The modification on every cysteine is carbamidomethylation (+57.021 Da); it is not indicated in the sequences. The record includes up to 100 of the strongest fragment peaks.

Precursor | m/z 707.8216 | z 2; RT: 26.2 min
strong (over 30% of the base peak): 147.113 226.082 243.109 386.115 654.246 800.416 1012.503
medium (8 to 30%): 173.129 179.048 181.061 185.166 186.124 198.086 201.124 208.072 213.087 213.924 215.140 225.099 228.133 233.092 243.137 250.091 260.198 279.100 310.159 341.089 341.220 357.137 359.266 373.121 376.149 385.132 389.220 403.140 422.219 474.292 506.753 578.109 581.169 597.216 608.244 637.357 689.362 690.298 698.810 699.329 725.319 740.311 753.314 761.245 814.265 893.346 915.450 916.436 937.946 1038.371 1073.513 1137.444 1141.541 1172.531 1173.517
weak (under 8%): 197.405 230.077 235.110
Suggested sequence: QNCPDYYDVIK
Est. probability: 99%
Molecular formula: C62H91N15O21S
Backbone bonds with an ion: 9 of 10
Measured neutral mass: 1413.629 Da
Peak labels: 147.113: y1 +K, 260.198: y2 +I, 359.266: y3 +V, 474.292: y4 +D, 637.357: y5 +Y, 800.416: y6 +Y, 915.450: y7 +D, 1012.503: y8 +P, 506.753: y8++, 1172.531: y9 +C, 243.109: b2 +QN, 403.140: b3 +C, 225.099: b2-H2O, 226.082: b2-NH3, 385.132: b3-H2O, 386.115: b3-NH3, 597.216: b5-H2O, 1038.371: b8-H2O, 698.810: precursor-H2O++, 213.087: int(PD), 279.100: int(DY), 373.121: int(CPD), 376.149: int(PDY), 654.246: int(PDYYD), 753.314: int(PDYYDV)

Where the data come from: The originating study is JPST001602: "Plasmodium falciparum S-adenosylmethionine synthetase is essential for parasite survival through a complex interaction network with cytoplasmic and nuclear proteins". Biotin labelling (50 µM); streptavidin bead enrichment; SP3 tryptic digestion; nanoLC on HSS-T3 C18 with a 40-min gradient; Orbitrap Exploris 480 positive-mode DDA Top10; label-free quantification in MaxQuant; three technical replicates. Sample conditions: organism: Plasmodium falciparum; strain: NF54; extract: streptavidin pull-down of biotinylated proteins; method: nanoLC-MS/MS Orbitrap Exploris 480 DDA positive mode. Protease used: trypsin. These are HCD spectra.